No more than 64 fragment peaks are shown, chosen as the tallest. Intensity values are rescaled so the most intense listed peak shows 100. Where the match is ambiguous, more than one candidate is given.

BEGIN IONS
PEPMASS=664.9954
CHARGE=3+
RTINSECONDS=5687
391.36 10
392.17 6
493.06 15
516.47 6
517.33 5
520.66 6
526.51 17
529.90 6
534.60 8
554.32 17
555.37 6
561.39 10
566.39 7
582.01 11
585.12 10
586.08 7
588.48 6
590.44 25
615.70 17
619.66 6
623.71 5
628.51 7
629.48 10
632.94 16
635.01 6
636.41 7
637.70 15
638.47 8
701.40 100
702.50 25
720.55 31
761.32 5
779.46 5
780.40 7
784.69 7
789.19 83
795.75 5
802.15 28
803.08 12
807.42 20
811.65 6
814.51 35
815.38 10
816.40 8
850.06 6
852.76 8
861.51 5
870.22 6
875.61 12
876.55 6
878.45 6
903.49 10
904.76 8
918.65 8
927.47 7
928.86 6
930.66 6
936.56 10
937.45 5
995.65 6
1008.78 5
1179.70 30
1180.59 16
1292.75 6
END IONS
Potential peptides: {"(fo)-VQEAHLTEDQIFYFPK": "80%"}
Labelled peaks:
- 391.36: y3
- 554.32: y4
- 701.40: y5
- 814.51: y6
- 807.42: b7
- 936.56: b8
- 526.51: b9^2+
- 1179.70: b10
- 590.44: b10^2+
- 1292.75: b11
- 720.55: b12^2+
- 802.15: b13^2+
- 875.61: b14^2+
- 779.46: a7
- 555.37: y4 isotope
- 702.50: y5 isotope
- 815.38: y6 isotope
- 937.45: b8 isotope
- 1180.59: b10 isotope

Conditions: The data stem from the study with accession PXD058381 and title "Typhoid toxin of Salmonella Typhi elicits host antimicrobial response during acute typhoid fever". Taxon: Homo sapiens. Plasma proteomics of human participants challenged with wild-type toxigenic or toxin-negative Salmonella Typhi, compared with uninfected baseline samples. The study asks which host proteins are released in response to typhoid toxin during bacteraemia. Sample conditions: material: blood plasma, immunodepleted of 14 abundant proteins. Protease used: trypsin. Mass spectrometer LTQ Orbitrap Elite, fragmentation CID. Fragment masses are of low resolution, good to about 0.5 m/z.